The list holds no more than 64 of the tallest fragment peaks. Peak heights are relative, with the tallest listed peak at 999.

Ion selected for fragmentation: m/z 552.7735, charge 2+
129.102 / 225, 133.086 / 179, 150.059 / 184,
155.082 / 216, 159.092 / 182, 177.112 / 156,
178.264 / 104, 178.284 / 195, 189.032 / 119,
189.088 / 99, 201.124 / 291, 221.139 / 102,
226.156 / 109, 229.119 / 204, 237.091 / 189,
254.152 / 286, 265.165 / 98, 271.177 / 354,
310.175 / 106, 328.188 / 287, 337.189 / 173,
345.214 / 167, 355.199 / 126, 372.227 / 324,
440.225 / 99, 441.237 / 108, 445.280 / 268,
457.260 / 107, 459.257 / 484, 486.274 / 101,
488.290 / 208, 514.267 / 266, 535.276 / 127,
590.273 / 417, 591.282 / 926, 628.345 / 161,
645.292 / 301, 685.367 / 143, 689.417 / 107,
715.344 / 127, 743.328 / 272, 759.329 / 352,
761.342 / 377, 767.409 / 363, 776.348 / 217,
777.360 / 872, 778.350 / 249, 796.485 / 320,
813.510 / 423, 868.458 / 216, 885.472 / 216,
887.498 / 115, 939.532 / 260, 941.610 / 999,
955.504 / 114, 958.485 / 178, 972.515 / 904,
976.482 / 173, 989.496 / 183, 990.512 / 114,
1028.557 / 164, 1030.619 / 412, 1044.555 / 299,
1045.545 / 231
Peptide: EVVWPGVTSM, high
Chemical formula: C50H77N11O15S
Intensity explained: 39%
Backbone bonds with an ion: 8 of 9
From protein: Cyclin-dependent kinase 2 (CDK2, P24941)
Residues: 224-233
Neutral mass: 1103.532 Da
Order not shown by the fragments: E1-V2
Peak annotations:
129.102 / 225 = ?, 133.086 / 179 = ?, 150.059 / 184 = y1,
155.082 / 216 = ?, 159.092 / 182 = Imm-W, 177.112 / 156 = ?,
178.264 / 104 = ?, 178.284 / 195 = ?, 189.032 / 119 = ?,
189.088 / 99 = ?, 201.124 / 291 = a2, 221.139 / 102 = ?,
226.156 / 109 = ?, 229.119 / 204 = b2, 237.091 / 189 = y2,
254.152 / 286 = internal PGV, 265.165 / 98 = ?, 271.177 / 354 = ?,
310.175 / 106 = b3-18, 328.188 / 287 = b3, 337.189 / 173 = ?,
345.214 / 167 = c3, 355.199 / 126 = internal PGVT, 372.227 / 324 = ?,
440.225 / 99 = ?, 441.237 / 108 = ?, 445.280 / 268 = ?,
457.260 / 107 = ?, 459.257 / 484 = ?, 486.274 / 101 = a4,
488.290 / 208 = ?, 514.267 / 266 = b4, 535.276 / 127 = ?,
590.273 / 417 = ?, 591.282 / 926 = y6, 628.345 / 161 = c5,
645.292 / 301 = ?, 685.367 / 143 = c6, 689.417 / 107 = ?,
715.344 / 127 = ?, 743.328 / 272 = ?, 759.329 / 352 = ?,
761.342 / 377 = z7, 767.409 / 363 = b7, 776.348 / 217 = ?,
777.360 / 872 = y7, 778.350 / 249 = ?, 796.485 / 320 = ?,
813.510 / 423 = ?, 868.458 / 216 = b8, 885.472 / 216 = ?,
887.498 / 115 = ?, 939.532 / 260 = ?, 941.610 / 999 = ?,
955.504 / 114 = ?, 958.485 / 178 = ?, 972.515 / 904 = c9,
976.482 / 173 = ?, 989.496 / 183 = ?, 990.512 / 114 = ?,
1028.557 / 164 = ?, 1030.619 / 412 = ?, 1044.555 / 299 = ?,
1045.545 / 231 = ?

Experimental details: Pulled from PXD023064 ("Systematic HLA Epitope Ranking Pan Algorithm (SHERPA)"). The analysed material came from Homo sapiens. No digest: the peptides were measured without adding a protease. For these measurements the instrument was Orbitrap Fusion Lumos and fragmentation was done by EThcD.